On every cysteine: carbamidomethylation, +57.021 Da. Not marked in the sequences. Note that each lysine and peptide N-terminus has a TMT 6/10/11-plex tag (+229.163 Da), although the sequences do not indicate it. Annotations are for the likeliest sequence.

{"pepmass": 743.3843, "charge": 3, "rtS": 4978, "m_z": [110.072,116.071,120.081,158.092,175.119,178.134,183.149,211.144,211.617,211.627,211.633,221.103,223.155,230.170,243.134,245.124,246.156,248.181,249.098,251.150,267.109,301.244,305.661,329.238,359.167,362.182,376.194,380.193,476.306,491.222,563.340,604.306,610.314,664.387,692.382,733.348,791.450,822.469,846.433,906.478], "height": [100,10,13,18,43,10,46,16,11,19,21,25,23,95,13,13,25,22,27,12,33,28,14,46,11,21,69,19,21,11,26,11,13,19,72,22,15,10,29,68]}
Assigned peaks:
- y1, 175.119
- y3, 376.194
- y4, 491.222
- y5, 604.306
- y6, 733.348
- y7, 846.433
- b1, 329.238
- b2, 476.306
- b3, 563.340
- b4, 692.382
- b5, 791.450
- b6, 906.478
- y1-NH3, 158.092
- y2-NH3, 245.124
- y3-NH3, 359.167
- a1, 301.244
- a4, 664.387
- internal-PI-CO, 183.149
- internal-PI, 211.144
- internal-HI-CO, 223.155
- internal-IE, 243.134
- internal-EH-H2O, 249.098
- internal-HI, 251.150
- internal-EH, 267.109
- internal-IEH-H2O, 362.182
- internal-IEH, 380.193
- immonium H, 110.072
- immonium F, 120.081
- cleaved tag, 230.170
Proposed peptide: VFSEVDPIEHIEIDNSR (confident, 99%)
Modified residues: only the fixed ones
Chemical formula: C95[13C]4H155N24[15N]O33
Mass error: -0.6 ppm
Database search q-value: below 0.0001
Protein match: Nuclear pore complex protein Nup154 (Nup154, Q9V463)
Location: 250-266
Organism: Drosophila melanogaster
Neutral mass: 2227.131 Da
Stretches of unproven order: P7-H10, N15-S16

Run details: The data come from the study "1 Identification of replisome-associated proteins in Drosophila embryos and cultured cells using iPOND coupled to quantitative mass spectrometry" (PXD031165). Source organism: Drosophila melanogaster. Conditions of this sample: material: whole embryos; time: 3-5 h after egg laying (post-MZT); extract: iPOND streptavidin pull-down of EdU-labelled nascent chromatin; multiplexed conditions: EdU pulse and thymidine chase replicates. Protein digestion was performed with trypsin. Ions fragmented via HCD.